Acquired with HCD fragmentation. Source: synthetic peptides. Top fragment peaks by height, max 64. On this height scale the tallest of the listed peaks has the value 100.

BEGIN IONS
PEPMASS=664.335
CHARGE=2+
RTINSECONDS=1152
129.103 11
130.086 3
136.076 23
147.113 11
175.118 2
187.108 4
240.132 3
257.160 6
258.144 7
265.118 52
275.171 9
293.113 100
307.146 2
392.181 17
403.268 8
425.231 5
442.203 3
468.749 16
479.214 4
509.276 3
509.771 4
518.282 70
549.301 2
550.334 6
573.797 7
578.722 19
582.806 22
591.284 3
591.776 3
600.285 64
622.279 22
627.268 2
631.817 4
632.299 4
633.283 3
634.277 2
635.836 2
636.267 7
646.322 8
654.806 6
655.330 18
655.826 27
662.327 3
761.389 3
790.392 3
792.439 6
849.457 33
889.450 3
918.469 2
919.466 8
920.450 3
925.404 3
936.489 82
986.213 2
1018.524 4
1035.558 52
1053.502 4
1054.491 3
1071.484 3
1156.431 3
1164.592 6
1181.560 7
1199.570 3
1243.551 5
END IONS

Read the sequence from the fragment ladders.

The precursor has m/z 664.335 and charge 2+, which gives a neutral mass of 1326.655 Da.

The y ions, taken from the C-terminus, build up from water plus a proton (19.018):
y1 147.113: +128.095 = K
y2 275.171: +128.058 = Q
y3 403.268: +128.097 = K
y4 550.334: +147.066 = F
y6 792.439: +242.105 = a gap that fits N + Q (order open)
y7 849.457: +57.018 = G
y8 936.489: +87.032 = S
y9 1035.558: +99.069 = V
y10 1164.592: +129.034 = E
Subtracting the last y ion from MH+: 163.07 = Y

b ladder as read from the N-terminus, with a proton (1.007) as the base:
b2 293.113: +292.106 = a gap that fits E + Y (order open)
b3 392.181: +99.068 = V
b4 479.214: +87.033 = S
b ion 925.404: +446.190 = a gap of unknown composition
b ion 1053.502: +128.098 = K
b ion 1181.560: +128.058 = Q
Subtracting water and the last b ion from MH+: 128.09 = K

Putting the steps together: YEVSG<gap 242.105>FKQK. This is not a full sequence.

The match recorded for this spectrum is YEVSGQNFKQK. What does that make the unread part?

The gap of 242.105 is QN, calculated 242.102.
Whole peptide: calculated 1326.657 Da, measured 1326.655.

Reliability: very high
Ion assignments:
| m/z | ion |
|---|---|
| 129.10 | y(1)-H2O |
| 130.09 | y(1)-NH3 |
| 136.08 | imm(Y) |
| 147.11 | y(1) |
| 187.11 | int(VS) |
| 257.16 | y(2)-H2O |
| 258.14 | y(2)-NH3 |
| 265.12 | a(2) |
| 275.17 | y(2) |
| 293.11 | b(2) |
| 392.18 | b(3) |
| 403.27 | y(3) |
| 425.23 | y(7)++ |
| 468.75 | y(8)++ |
| 479.21 | b(4) |
| 509.28 | y(9)-H2O++ |
| 509.77 | y(9)-NH3++ |
| 518.28 | y(9)++ |
| 550.33 | y(4) |
| 573.80 | y(10)-H2O++ |
| 582.81 | y(10)++ |
| 591.28 | b(10)++ |
| 655.33 | prec-H2O++ |
| 655.83 | prec-NH3++ |
| 792.44 | y(6) |
| 849.46 | y(7) |
| 918.47 | y(8)-H2O |
| 919.47 | y(8)-NH3 |
| 925.40 | b(8) |
| 936.49 | y(8) |
| 1018.52 | y(9)-NH3 |
| 1035.56 | y(9) |
| 1053.50 | b(9) |
| 1164.59 | y(10) |
| 1181.56 | b(10) |